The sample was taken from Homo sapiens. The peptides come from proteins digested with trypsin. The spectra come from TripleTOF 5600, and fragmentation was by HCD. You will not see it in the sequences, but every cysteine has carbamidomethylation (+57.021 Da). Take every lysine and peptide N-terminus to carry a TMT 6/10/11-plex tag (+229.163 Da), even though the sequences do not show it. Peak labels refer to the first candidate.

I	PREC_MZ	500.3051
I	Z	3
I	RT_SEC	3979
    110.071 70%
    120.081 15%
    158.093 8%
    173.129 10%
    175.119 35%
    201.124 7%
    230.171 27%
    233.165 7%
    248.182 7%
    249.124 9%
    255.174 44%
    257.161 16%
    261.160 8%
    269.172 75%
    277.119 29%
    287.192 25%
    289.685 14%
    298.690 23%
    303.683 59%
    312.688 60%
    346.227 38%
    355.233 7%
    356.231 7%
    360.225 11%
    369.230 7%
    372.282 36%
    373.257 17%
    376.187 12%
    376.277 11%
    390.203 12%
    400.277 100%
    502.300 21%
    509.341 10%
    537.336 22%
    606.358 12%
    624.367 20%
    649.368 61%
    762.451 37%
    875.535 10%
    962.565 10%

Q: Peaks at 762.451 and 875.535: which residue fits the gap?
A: Gap: 113.084 | Match: leucine or isoleucine (L/I) | Residue mass: 113.084

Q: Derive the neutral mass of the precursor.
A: The value is 1497.893 Da, the product of (m/z − 1.00728) and 3.

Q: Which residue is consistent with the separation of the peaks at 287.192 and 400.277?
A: The gap amounts to 113.085; the matching residue is leucine or isoleucine (L/I) at residue mass 113.084.

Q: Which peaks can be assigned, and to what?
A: 110.071 [H immonium], 120.081 [F immonium], 158.093 [y1-NH3], 173.129 [SL-CO internal], 175.119 [y1], 201.124 [SL internal], 230.171 [intact tag], 233.165 [IF-CO internal], 249.124 [FE-CO internal], 257.161 [y2-NH3], 261.160 [IF internal], 269.172 [b3(2+)], 277.119 [FE internal], 287.192 [b1], 303.683 [b4-H2O(2+)], 312.688 [b4(2+)], 356.231 [y3-NH3], 360.225 [b5-H2O(2+)], 369.230 [b5(2+)], 372.282 [a2], 373.257 [y3], 376.187 [FEV internal], 390.203 [IFE internal], 400.277 [b2], 502.300 [y4], 509.341 [a3], 537.336 [b3], 606.358 [b4-H2O], 624.367 [b4], 649.368 [y5], 762.451 [y6], 875.535 [y7], 962.565 [y8]

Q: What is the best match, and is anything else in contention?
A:
1) GLHSLIFEVVR	confident

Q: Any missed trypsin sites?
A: It has none.

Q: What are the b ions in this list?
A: b1, b2, b3, b4 and b5.

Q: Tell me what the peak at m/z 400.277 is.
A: The signal at m/z 400.277 corresponds to b2, namely the first 2 residues (GL), charge 1+.